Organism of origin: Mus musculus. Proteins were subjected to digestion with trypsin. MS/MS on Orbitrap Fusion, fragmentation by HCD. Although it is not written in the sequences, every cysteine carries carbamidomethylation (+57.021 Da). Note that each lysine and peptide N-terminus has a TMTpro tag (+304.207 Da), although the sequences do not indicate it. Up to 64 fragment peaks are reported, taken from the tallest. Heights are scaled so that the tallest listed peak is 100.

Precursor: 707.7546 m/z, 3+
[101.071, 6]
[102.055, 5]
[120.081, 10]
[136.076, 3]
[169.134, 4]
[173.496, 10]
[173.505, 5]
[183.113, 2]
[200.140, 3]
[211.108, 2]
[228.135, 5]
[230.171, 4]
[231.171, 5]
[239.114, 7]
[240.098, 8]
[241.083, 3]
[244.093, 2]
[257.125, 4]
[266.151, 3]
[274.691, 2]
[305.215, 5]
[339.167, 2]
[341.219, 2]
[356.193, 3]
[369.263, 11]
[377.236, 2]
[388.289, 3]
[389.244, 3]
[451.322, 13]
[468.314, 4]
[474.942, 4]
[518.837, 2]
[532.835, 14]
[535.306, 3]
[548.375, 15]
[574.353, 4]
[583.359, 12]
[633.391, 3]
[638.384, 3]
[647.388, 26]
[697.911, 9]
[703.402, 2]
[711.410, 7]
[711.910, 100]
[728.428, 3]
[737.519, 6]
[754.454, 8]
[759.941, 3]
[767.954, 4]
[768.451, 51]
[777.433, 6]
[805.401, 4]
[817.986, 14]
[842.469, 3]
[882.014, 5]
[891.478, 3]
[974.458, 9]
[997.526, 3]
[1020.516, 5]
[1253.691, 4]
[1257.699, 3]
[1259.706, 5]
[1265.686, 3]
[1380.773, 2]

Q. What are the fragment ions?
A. imm. Q = 101.071 | imm. E = 102.055 | int(VQ-CO) = 200.140 | int(VQ) = 228.135 | y2 = 231.171 | int(QQ) = 257.125 | intact tag = 305.215 | y3-H2O = 341.219 | int(VQQ) = 356.193 | b1²⁺ = 369.263 | b3²⁺ = 468.314 | b4²⁺ = 532.835 | b5-H2O²⁺ = 574.353 | b5²⁺ = 583.359 | b6-H2O²⁺ = 638.384 | b6²⁺ = 647.388 | b7-NH3²⁺ = 703.402 | b7²⁺ = 711.910 | b1 = 737.519 | b8-NH3²⁺ = 759.941 | b8²⁺ = 768.451 | b9²⁺ = 817.986 | b10²⁺ = 882.014

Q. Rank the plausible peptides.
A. KPTETQELVQQVL
Confidence: 99%
Alternative assignments: none

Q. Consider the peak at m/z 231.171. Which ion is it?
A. The peak at m/z 231.171 comes from y2, that is, the last 2 residues (VL), charge 1+.

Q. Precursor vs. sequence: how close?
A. Compared with the calculated m/z (707.7519), the error amounts to +3.8 ppm.